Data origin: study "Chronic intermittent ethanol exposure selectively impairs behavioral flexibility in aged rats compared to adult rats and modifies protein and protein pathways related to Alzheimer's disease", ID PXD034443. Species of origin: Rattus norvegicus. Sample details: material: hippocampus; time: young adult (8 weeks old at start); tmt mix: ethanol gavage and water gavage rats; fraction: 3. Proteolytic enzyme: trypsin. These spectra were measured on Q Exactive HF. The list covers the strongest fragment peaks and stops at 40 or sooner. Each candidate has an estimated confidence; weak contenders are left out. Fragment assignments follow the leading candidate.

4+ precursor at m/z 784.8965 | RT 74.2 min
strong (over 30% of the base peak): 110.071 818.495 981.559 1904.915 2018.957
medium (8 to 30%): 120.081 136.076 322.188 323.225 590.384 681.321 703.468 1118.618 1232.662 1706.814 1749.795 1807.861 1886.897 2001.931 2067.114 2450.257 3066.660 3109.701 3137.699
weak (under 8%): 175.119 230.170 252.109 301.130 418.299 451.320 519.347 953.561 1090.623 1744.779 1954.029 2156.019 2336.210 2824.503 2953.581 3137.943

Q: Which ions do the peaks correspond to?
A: 1904.915 is y13, 110.071 is immonium H, 818.495 is b5, 981.559 is b6, 2018.957 is y14, 1232.662 is b8, 136.076 is immonium Y, 1706.814 is y11, 1118.618 is b7, 590.384 is b3, 1807.861 is y12, 681.321 is y5, 120.081 is immonium F, 1886.897 is y13-H2O, 322.188 is y2, 703.468 is b4, 2001.931 is y14-NH3, 252.109 is int(HN), 418.299 is b1, 2156.019 is y15, 953.561 is a6, 301.130 is int(YH), 519.347 is b2, 1090.623 is a7, 175.119 is y1

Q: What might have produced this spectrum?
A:
  (+304.21)-LTALDYHNPTGFNC(+57.02)K(+304.21)DETEFR [0.99]

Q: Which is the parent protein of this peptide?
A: RNA transcription, translation and transport factor protein (RGD1304704, A6KKK8), residues 6 to 26; the same sequence is also encoded elsewhere (other genes: 1).

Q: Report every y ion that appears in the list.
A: y1, y2, y5, y11, y12, y13, y14 and y15.

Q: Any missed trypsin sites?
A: 1 left uncut: after K15.

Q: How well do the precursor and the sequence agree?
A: The calculated m/z equals 784.8968; accordingly, the error equals -0.4 ppm.